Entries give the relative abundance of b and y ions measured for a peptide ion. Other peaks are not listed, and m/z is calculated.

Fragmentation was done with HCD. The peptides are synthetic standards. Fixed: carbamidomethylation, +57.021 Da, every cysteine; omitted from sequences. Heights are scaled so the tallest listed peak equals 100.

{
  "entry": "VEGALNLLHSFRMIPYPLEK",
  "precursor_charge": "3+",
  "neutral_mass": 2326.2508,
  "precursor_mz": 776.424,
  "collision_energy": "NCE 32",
  "ms2": [[147.113, 19, "y1"], [229.118, 53, "b2"], [276.155, 18, "y2"], [286.140, 40, "b3"], [357.177, 16, "b4"], [470.261, 4, "b5"], [486.292, 49, "y4"], [649.356, 4, "y5"], [690.871, 11, "y11(2+)"], [734.890, 4, "b13(2+)"], [746.408, 50, "y6"], [759.400, 38, "y12(2+)"], [791.432, 13, "b14(2+)"], [815.942, 29, "y13(2+)"], [872.484, 24, "y14(2+)"], [921.490, 19, "b16(2+)"], [929.506, 56, "y15(2+)"], [986.048, 40, "y16(2+)"], [1021.566, 6, "y17(2+)"], [1034.563, 4, "b10"], [1050.077, 100, "y18(2+)"], [1114.598, 27, "y19(2+)"], [1380.734, 5, "y11"], [1517.793, 5, "y12"]]
}

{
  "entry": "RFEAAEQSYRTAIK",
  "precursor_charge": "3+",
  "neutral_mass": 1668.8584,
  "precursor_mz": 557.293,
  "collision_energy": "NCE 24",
  "ms2": [[147.113, 33, "y1"], [260.197, 4, "y2"], [288.150, 1, "b5(2+)"], [331.234, 1, "y3"], [352.672, 3, "b6(2+)"], [376.227, 1, "y6(2+)"], [416.701, 2, "b7(2+)"], [419.743, 2, "y7(2+)"], [432.282, 1, "y4"], [433.219, 3, "b3"], [460.217, 1, "b8(2+)"], [483.772, 22, "y8(2+)"], [504.257, 3, "b4"], [548.293, 3, "y9(2+)"], [575.294, 9, "b5"], [583.812, 1, "y10(2+)"], [588.383, 2, "y5"], [619.330, 5, "y11(2+)"], [619.799, 3, "b10(2+)"], [670.323, 4, "b11(2+)"], [704.336, 15, "b6"], [705.842, 38, "b12(2+)"], [751.446, 3, "y6"], [757.386, 4, "y13(2+)"], [762.384, 100, "b13(2+)"], [832.395, 2, "b7"], [838.478, 6, "y7"], [919.427, 1, "b8"], [966.537, 2, "y8"]]
}

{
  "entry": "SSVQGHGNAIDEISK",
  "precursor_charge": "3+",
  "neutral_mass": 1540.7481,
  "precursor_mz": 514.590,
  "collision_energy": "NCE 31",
  "ms2": [[147.113, 18, "y1"], [175.071, 40, "b2"], [234.145, 32, "y2"], [274.140, 3, "b3"], [347.229, 10, "y3"], [352.695, 2, "y6(2+)"], [419.694, 3, "b9(2+)"], [476.271, 15, "y4"], [542.275, 30, "y10(2+)"], [570.786, 49, "y11(2+)"], [591.298, 44, "y5"], [598.271, 5, "b12(2+)"], [634.815, 60, "y12(2+)"], [653.300, 2, "b7"], [684.349, 100, "y13(2+)"], [704.383, 14, "y6"], [727.865, 35, "y14(2+)"], [767.343, 3, "b8"], [775.420, 10, "y7"], [838.380, 11, "b9"], [889.463, 4, "y8"], [946.484, 19, "y9"], [1083.543, 2, "y10"], [1140.564, 7, "y11"]]
}

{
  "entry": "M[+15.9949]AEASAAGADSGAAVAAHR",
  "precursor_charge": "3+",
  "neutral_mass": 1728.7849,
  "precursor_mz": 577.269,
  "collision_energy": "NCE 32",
  "ms2": [[156.593, 1, "y2(2+)"], [175.119, 22, "y1"], [192.111, 1, "y3(2+)"], [219.080, 71, "b2"], [227.630, 3, "y4(2+)"], [277.164, 9, "y5(2+)"], [312.178, 18, "y2"], [312.682, 11, "y6(2+)"], [348.122, 50, "b3"], [348.201, 7, "y7(2+)"], [376.712, 9, "y8(2+)"], [383.215, 35, "y3"], [419.159, 14, "b4"], [420.228, 13, "y9(2+)"], [454.252, 100, "y4"], [477.741, 10, "y10(2+)"], [506.192, 5, "b5"], [513.260, 8, "y11(2+)"], [541.771, 25, "y12(2+)"], [553.320, 67, "y5"], [577.289, 36, "y13(2+)"], [612.808, 20, "y14(2+)"], [624.358, 83, "y6"], [648.266, 12, "b7"], [656.324, 22, "y15(2+)"], [691.842, 22, "y16(2+)"], [695.395, 30, "y7"], [705.287, 16, "b8"], [752.416, 60, "y8"], [756.363, 13, "y17(2+)"], [776.324, 6, "b9"], [791.882, 4, "y18(2+)"], [839.448, 42, "y9"], [891.351, 5, "b10"], [954.475, 40, "y10"], [1025.512, 11, "y11"], [1035.405, 3, "b12"], [1082.534, 31, "y12"], [1106.442, 1, "b13"], [1153.571, 10, "y13"], [1177.479, 2, "b14"], [1224.608, 2, "y14"]]
}

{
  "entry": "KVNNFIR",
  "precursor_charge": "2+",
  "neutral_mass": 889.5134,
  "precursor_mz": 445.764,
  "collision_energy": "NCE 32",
  "ms2": [[175.119, 100, "y1"], [288.203, 4, "y2"], [435.271, 13, "y3"], [456.257, 14, "b4"], [716.409, 20, "b6"]]
}

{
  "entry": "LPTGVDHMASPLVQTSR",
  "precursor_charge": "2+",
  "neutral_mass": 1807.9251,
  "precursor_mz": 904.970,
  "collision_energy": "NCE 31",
  "ms2": [[175.119, 10, "y1"], [211.144, 8, "b2"], [262.151, 3, "y2"], [312.192, 4, "b3"], [363.199, 8, "y3"], [369.213, 10, "b4"], [468.282, 7, "b5"], [491.257, 15, "y4"], [583.309, 18, "b6"], [590.326, 7, "y5"], [613.819, 21, "y11(2+)"], [671.333, 12, "y12(2+)"], [720.367, 18, "b7"], [720.867, 4, "y13(2+)"], [749.378, 38, "y14(2+)"], [799.901, 26, "y15(2+)"], [800.462, 54, "y7"], [848.428, 100, "y16(2+)"], [851.408, 21, "b8"], [887.495, 55, "y8"], [922.445, 12, "b9"], [958.532, 98, "y9"], [1009.477, 16, "b10"], [1089.572, 78, "y10"], [1219.614, 3, "b12"], [1226.631, 63, "y11"], [1318.682, 5, "b13"], [1341.658, 47, "y12"], [1440.726, 7, "y13"], [1497.748, 12, "y14"], [1598.796, 22, "y15"]]
}

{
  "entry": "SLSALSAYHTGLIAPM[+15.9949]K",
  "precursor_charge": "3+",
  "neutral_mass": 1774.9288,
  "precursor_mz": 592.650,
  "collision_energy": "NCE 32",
  "ms2": [[147.113, 13, "y1"], [201.123, 96, "b2"], [288.155, 19, "b3"], [294.148, 13, "y2"], [359.193, 11, "b4"], [391.201, 100, "y3"], [462.238, 34, "y4"], [472.277, 2, "b5"], [492.271, 15, "y9(2+)"], [573.802, 12, "y10(2+)"], [575.322, 17, "y5"], [609.321, 16, "y11(2+)"], [630.346, 2, "b7"], [652.837, 56, "y12(2+)"], [688.406, 3, "y6"], [709.379, 33, "y13(2+)"], [744.898, 18, "y14(2+)"], [745.428, 30, "y7"], [788.414, 93, "y15(2+)"], [815.419, 3, "b16(2+)"], [846.475, 24, "y8"], [983.534, 26, "y9"], [1088.537, 3, "b11"], [1146.598, 10, "y10"], [1217.635, 5, "y11"], [1304.667, 7, "y12"]]
}